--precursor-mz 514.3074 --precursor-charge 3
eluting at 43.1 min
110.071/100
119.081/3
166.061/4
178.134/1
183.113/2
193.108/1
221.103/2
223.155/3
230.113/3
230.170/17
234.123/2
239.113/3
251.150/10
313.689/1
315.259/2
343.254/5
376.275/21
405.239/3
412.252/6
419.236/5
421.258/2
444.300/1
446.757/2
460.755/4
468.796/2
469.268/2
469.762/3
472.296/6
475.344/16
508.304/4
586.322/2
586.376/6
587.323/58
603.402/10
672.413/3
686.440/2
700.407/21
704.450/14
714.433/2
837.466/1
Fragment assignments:
  376.275 y1
  475.344 y2
  603.402 y3
  704.450 y4
  421.258 y5^2
  343.254 b1
  472.296 b2
  587.323 b3
  700.407 b4
  837.466 b5
  419.236 b5^2
  469.762 b6^2
  586.376 y3-NH3
  686.440 y4-H2O
  412.252 y5-H2O^2
  468.796 y6-H2O^2
  460.755 b6-H2O^2
  315.259 a1
  444.300 a2
  672.413 a4
  508.304 p-H2O^3
  221.103 HT-H2O internal
  223.155 LH-CO internal
  230.113 TQ internal
  239.113 HT internal
  251.150 LH internal
  110.071 imm H
  230.170 tag ion
Possible sequences:
  [TMT6plex]-LEDLHTQVK[TMT6plex]	0.99
PTMs: a TMT 6/10/11-plex tag on the N-terminus and a TMT 6/10/11-plex tag on K9 | Chemical formula: C63[13C]8H119N15[15N]2O20 | Calculated monoisotopic mass: 1539.9026 Da | Share of listed intensity explained: 93% | Observed mass: 1539.900 Da | Order not shown by the fragments: none

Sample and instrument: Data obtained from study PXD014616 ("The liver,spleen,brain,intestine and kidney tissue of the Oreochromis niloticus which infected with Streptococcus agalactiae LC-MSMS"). Sample: Oreochromis niloticus niloticus. Experimental condition: fraction: 10. The peptides come from proteins digested with trypsin. Acquired on Q Exactive with HCD.